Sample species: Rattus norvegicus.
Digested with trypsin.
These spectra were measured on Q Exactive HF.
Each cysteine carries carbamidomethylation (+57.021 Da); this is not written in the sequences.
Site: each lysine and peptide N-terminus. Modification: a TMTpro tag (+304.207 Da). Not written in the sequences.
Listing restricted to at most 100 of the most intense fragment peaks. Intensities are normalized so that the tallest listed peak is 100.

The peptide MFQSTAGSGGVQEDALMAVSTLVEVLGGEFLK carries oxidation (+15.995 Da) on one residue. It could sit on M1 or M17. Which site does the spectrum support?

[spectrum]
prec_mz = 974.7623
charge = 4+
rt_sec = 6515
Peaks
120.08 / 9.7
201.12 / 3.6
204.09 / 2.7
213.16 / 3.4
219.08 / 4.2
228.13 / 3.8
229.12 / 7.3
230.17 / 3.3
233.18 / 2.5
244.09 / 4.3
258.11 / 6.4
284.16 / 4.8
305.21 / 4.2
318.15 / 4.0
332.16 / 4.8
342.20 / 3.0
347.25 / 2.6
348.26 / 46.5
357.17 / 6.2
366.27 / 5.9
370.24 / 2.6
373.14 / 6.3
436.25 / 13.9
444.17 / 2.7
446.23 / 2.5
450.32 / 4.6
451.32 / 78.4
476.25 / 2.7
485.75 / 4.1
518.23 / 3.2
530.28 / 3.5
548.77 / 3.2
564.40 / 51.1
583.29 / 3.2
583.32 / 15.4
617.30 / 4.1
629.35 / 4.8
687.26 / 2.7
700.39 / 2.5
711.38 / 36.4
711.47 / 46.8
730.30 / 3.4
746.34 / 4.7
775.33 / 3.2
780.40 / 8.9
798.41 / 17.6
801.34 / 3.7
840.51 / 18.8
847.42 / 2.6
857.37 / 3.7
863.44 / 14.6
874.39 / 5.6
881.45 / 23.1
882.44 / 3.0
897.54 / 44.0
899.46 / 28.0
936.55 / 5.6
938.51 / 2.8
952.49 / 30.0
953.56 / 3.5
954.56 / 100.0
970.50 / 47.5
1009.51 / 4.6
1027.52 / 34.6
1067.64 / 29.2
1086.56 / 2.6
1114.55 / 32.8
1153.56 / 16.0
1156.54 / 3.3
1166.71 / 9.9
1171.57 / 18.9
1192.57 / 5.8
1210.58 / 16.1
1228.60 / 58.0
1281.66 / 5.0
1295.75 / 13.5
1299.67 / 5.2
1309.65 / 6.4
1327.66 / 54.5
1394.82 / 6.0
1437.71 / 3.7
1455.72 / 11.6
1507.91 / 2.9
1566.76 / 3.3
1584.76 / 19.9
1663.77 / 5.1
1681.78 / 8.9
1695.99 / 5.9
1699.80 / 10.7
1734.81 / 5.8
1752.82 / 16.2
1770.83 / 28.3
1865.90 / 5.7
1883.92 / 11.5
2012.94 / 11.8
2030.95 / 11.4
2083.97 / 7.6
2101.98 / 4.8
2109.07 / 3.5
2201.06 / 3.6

Evidence: b3 at 711.38, b10 at 1228.60 and b11 at 1327.66. Fits M17. Does not fit M1. It is on M17, making the peptide MFQSTAGSGGVQEDALM[Oxidation]AVSTLVEVLGGEFLK.

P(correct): 0.99
Peak identities:
m/z 120.08: imm F
m/z 201.12: internal VE-CO
m/z 213.16: internal LV
m/z 219.08: internal M[Oxidation]A
m/z 228.13: internal VQ
m/z 229.12: internal VE
m/z 244.09: internal GGE
m/z 305.21: whole tag
m/z 318.15: internal M[Oxidation]AV
m/z 332.16: internal ALM[Oxidation]
m/z 342.20: internal LVE
m/z 357.17: internal VQE
m/z 373.14: internal QED
m/z 436.25: b1
m/z 444.17: internal QEDA
m/z 451.32: y1
m/z 564.40: y2
m/z 583.32: b2
m/z 711.38: b3
m/z 711.47: y3
m/z 780.40: b4-H2O
m/z 798.41: b4
m/z 840.51: y4
m/z 881.45: b5-H2O
m/z 882.44: b5-NH3
m/z 897.54: y5
m/z 899.46: b5
m/z 936.55: y6-H2O
m/z 952.49: b6-H2O
m/z 954.56: y6
m/z 970.50: b6
m/z 1009.51: b7-H2O
m/z 1027.52: b7
m/z 1067.64: y7
m/z 1086.56: a8
m/z 1114.55: b8
m/z 1153.56: b9-H2O
m/z 1166.71: y8
m/z 1171.57: b9
m/z 1210.58: b10-H2O
m/z 1228.60: b10
m/z 1295.75: y9
m/z 1299.67: a11
m/z 1309.65: b11-H2O
m/z 1327.66: b11
m/z 1394.82: y10
m/z 1437.71: b12-H2O
m/z 1455.72: b12
m/z 1507.91: y11
m/z 1566.76: b13-H2O
m/z 1584.76: b13
m/z 1681.78: b14-H2O
m/z 1695.99: y13
m/z 1699.80: b14
m/z 1752.82: b15-H2O
m/z 1770.83: b15
m/z 1865.90: b16-H2O
m/z 1883.92: b16
m/z 2012.94: b17-H2O
m/z 2030.95: b17
m/z 2083.97: b18-H2O
m/z 2101.98: b18
m/z 2201.06: b19